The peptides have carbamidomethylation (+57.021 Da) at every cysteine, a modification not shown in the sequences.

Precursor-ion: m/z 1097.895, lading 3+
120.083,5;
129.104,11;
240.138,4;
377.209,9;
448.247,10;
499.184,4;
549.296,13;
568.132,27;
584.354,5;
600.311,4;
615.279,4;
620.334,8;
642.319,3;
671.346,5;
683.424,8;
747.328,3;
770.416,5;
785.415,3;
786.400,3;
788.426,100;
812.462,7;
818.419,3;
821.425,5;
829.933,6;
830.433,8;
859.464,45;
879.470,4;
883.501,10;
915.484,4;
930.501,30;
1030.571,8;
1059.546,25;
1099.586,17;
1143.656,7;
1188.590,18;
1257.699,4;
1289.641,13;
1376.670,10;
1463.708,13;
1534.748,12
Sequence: VLKENVEAFLNGDSAAVASSTEEAAPAATATEK
Estimated probability: 0.99
Lower-ranked matches: n/a
PTMs: none
Chemical formula: C140H227N37O54
Calculated mass: 3290.6154 Da
Bond coverage: 21 of 32
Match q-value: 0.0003
Order not shown by the fragments: V1-N5, G12-A16, P26-A27, T31-K33
Assigned peaks: 120.083 -> immonium F, 129.104 -> y1-H2O, 240.138 -> int AAP, 377.209 -> y3, 448.247 -> y4, 549.296 -> y5, 584.354 -> b5, 620.334 -> y6, 683.424 -> b6, 770.416 -> y8-H2O, 785.415 -> b15-H2O^2+, 788.426 -> y8, 812.462 -> b7, 821.425 -> b16-NH3^2+, 829.933 -> b16^2+, 830.433 -> b16^2+ isotope, 859.464 -> y9, 879.470 -> b17^2+, 883.501 -> b8, 930.501 -> y10, 1030.571 -> b9, 1059.546 -> y11, 1143.656 -> b10, 1188.590 -> y12, 1257.699 -> b11, 1289.641 -> y13, 1376.670 -> y14, 1463.708 -> y15, 1534.748 -> y16

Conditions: Experimental condition: material: bacterial cells; medium: meat simulation medium; time: exponential growth phase. Enzyme used for proteolysis: trypsin. Instrument: Q Exactive HF-X (fragmentation by HCD).